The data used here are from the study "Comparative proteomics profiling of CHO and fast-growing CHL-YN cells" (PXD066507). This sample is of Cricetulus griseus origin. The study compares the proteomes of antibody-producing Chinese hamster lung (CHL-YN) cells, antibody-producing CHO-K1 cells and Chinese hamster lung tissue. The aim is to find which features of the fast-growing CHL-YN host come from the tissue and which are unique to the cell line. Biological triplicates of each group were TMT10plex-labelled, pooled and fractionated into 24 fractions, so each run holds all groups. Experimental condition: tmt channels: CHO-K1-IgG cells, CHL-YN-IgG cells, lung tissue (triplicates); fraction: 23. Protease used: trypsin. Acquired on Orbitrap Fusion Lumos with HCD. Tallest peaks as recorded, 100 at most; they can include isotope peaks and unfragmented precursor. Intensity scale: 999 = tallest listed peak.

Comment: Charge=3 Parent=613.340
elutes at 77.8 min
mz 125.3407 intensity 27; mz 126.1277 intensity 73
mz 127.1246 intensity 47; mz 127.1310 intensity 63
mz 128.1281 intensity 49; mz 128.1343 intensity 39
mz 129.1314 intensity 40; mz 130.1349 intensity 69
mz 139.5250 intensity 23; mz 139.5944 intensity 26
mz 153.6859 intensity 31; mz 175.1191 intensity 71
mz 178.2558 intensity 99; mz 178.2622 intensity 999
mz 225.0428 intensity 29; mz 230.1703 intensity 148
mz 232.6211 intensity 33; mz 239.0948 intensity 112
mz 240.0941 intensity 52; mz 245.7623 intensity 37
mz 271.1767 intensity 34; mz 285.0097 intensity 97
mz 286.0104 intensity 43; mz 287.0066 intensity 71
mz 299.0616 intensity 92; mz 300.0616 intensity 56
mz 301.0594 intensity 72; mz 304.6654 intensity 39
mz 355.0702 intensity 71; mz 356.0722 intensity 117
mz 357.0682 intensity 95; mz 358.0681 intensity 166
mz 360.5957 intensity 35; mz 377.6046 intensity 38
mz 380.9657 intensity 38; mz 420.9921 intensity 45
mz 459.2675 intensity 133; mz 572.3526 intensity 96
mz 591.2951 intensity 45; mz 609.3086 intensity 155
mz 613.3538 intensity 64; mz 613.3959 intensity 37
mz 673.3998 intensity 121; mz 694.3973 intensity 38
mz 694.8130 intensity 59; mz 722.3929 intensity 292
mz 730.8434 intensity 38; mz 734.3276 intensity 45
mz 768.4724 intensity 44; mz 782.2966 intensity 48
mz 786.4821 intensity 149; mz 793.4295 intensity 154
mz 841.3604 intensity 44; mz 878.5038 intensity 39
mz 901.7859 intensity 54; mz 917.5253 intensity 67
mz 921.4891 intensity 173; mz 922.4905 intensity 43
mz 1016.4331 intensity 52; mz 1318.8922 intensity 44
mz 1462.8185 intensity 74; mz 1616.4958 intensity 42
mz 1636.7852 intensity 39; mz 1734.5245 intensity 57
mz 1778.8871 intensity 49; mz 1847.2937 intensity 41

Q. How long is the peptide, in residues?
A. 14 residues.

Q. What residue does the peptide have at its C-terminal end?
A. Arginine [R].

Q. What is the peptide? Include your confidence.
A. [+229.1629]-YDTLAQMLTLGNIR
How sure: confident, 99%

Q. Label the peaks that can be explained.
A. [(126.1277, "reporter ion"), (127.1246, "reporter ion"), (127.1310, "reporter ion"), (128.1281, "reporter ion"), (128.1343, "reporter ion"), (129.1314, "reporter ion"), (130.1349, "reporter ion"), (175.1191, "y1"), (230.1703, "cleaved tag"), (271.1767, "y2-NH3"), (459.2675, "y4"), (572.3526, "y5"), (591.2951, "b3-H2O"), (609.3086, "b3"), (673.3998, "y6"), (694.3973, "a4"), (722.3929, "b4"), (768.4724, "y7-H2O"), (786.4821, "y7"), (793.4295, "b5"), (917.5253, "y8"), (921.4891, "b6"), (922.4905, "b6+i")]

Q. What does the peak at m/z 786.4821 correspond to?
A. That peak, m/z 786.4821, is y7: the last 7 residues (LTLGNIR), charge 1+.

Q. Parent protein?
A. tRNA (adenine(58)-N(1))-methyltransferase non-catalytic subunit TRM6 (Trmt6, G3GSC9), residues 185 to 198.

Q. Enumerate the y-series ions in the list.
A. y1, y4, y5, y6, y7 and y8.